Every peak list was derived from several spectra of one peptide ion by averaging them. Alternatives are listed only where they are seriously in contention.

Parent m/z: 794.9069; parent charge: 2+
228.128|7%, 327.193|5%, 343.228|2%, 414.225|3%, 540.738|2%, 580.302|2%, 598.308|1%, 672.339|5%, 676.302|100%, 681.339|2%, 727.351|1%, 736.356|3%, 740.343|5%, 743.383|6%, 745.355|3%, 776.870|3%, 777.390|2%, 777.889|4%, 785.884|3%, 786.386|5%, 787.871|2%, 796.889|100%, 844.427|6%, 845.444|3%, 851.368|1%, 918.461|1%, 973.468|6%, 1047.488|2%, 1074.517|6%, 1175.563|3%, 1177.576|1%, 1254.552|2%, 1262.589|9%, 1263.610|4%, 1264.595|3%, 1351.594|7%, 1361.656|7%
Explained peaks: 343.228: y3 +PVK | 672.339: y6 +EAE | 743.383: y7 +A | 844.427: y8 +T | 973.468: y9 +E | 1074.517: y10 +T | 1175.563: y11 +T | 1262.589: y12 +S | 1361.656: y13 +V | 681.339: y13++ | 228.128: b2 +VQ | 327.193: b3 +V | 414.225: b4 +S | 745.355: b7 +TTE | 736.356: y14-H2O++ | 598.308: b6-H2O | 727.351: b7-H2O | 785.884: precursor-H2O++ | 786.386: precursor-NH3++ | 845.444: y8 isotope | 1263.610: y12 isotope | 1264.595: y12 2nd isotope
Call: VQVSTTETAEAEPVK [99%]
Modified residues: none; Explained intensity: 29%

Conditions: organism=Zea mays. Fragmentation type: CID.